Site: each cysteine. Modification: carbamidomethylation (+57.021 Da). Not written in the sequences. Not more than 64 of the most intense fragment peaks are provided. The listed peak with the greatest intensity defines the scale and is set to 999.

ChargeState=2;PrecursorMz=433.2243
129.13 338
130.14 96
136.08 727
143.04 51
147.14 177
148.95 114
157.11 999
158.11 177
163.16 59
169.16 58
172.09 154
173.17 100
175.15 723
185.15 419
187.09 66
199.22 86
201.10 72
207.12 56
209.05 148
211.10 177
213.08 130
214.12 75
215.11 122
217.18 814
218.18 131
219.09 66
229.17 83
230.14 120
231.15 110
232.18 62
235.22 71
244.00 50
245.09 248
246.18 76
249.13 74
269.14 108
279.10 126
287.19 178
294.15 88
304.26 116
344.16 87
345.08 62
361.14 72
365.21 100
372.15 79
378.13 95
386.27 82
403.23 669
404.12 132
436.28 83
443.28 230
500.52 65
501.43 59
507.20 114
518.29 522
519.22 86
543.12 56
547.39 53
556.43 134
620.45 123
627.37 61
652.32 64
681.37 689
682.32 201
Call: ALYDVER (confidence 99%)
Elemental formula: C38H60N10O13
Measured neutral mass: 864.434 Da
Order taken from the database: A1-L2
Fragment assignments:
- Imm-Y, 136.08
- a2, 157.11
- y1, 175.15
- b2, 185.15
- y2-NH3, 287.19
- y2, 304.26
- y3-NH3, 386.27
- y3, 403.23
- y3 isotope, 404.12
- y4, 518.29
- y4 isotope, 519.22
- y5, 681.37
- y5 isotope, 682.32

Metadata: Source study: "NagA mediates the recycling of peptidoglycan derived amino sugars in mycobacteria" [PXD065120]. Derived from Mycolicibacterium smegmatis. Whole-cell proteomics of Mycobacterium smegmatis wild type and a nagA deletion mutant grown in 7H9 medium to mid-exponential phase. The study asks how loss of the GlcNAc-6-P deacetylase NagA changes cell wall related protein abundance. Enzyme: trypsin. Measurements were performed with Orbitrap Fusion as the instrument. Fragment masses are of low resolution, good to about 0.5 m/z.